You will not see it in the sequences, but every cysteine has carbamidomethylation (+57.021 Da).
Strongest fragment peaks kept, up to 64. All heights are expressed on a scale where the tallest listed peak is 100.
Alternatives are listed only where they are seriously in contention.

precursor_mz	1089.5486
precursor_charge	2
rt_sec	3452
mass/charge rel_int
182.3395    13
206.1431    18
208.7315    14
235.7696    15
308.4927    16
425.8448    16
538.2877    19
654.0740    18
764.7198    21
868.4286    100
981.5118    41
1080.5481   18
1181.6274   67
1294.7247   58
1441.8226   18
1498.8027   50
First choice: TTESNFGFITVLPGAFSAYR
How sure: fairly high
PTMs: none
Chemical formula: C101H148N24O30
Theoretical neutral mass: 2177.0793 Da
Mass error: +1.5 ppm
Bonds covered: 4 of 19
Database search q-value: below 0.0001
Organism: Saccharomyces cerevisiae
Precursor neutral mass: 2177.083 Da
Stretches of unproven order: T1-F6, G7-I9, T10-V11, P13-R20
Annotation: y(8) 868.4286; y(9) 981.5118; y(11) 1181.6274; y(14) 1498.8027; p-H2O²⁺ 1080.5481

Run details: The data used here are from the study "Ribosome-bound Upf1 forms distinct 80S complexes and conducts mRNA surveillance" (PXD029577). The sample was sourced from Saccharomyces cerevisiae. Protease for the digest: trypsin.